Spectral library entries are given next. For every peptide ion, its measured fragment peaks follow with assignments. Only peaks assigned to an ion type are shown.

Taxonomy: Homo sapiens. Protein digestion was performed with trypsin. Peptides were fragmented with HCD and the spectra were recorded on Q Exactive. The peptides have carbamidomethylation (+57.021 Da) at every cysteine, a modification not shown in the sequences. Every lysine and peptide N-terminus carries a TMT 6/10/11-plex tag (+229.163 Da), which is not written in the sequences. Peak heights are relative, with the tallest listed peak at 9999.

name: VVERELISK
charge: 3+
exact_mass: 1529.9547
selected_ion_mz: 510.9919
x: [938.551, 825.467, 818.519, 696.423, 689.477, 601.865, 576.391, 557.349, 487.813, 478.808, 478.297, 463.308, 428.306, 421.750, 376.275, 357.229, 329.238, 301.244, 230.170]
I: [346, 861, 149, 452, 342, 122, 1200, 725, 301, 9999, 177, 2400, 541, 384, 783, 419, 561, 341, 3100]
ion: ["b6-NH3", "b5-NH3", "y5", "b4-NH3", "y4", "y8++", "y3", "b3", "y6++", "y6-H2O++", "b6++", "y2", "b2", "b5++", "y1", "b4++", "b1", "a1", "cleaved tag"]
Assignment confidence: 99%

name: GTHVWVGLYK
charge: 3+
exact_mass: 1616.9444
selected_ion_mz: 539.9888
x: [994.592, 810.449, 808.514, 709.445, 652.425, 624.367, 596.372, 525.299, 507.288, 497.304, 483.772, 455.261, 405.727, 388.240, 376.276, 370.229, 360.245, 343.176, 312.687, 287.192, 286.155, 263.153, 258.160, 230.170, 159.092, 136.076]
I: [304, 265, 1606, 5258, 1047, 3606, 1423, 9999, 315, 2607, 689, 691, 732, 2297, 3601, 443, 852, 322, 1268, 516, 532, 3877, 980, 4611, 6010, 776]
ion: ["y6", "b5", "y5", "y4", "y3", "b4", "a4", "b3", "b3-H2O", "a3", "b7++", "b6++", "b5++", "b2", "y1", "b2-H2O", "a2", "WVG internal", "b4++", "b1", "VW internal", "b3++", "VW-CO internal", "cleaved tag", "imm(W)", "imm(Y)"]
Assignment confidence: 99%

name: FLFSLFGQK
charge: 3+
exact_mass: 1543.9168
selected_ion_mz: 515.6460
x: [837.510, 819.498, 809.514, 724.425, 708.426, 706.414, 696.431, 637.393, 609.398, 561.357, 544.330, 504.335, 490.324, 487.308, 486.325, 462.329, 377.239, 376.276, 359.251, 349.244, 252.671, 244.158, 230.171, 205.097, 186.088, 177.102, 120.081]
I: [1548, 1120, 1178, 7851, 2342, 5126, 1459, 4926, 851, 8373, 1427, 2147, 5576, 1471, 120, 811, 4338, 5839, 190, 1188, 199, 752, 4091, 474, 124, 266, 9999]
ion: ["b5", "b5-H2O", "a5", "b4", "y4", "b4-H2O", "a4", "b3", "a3", "y3", "y3-NH3", "y2", "b2", "y2-NH3", "y2-H2O", "a2", "b1", "y1", "y1-NH3", "a1", "y2++", "y2-NH3++", "cleaved tag", "FG internal", "GQ internal", "FG-CO internal", "imm(F)"]
Assignment confidence: 99%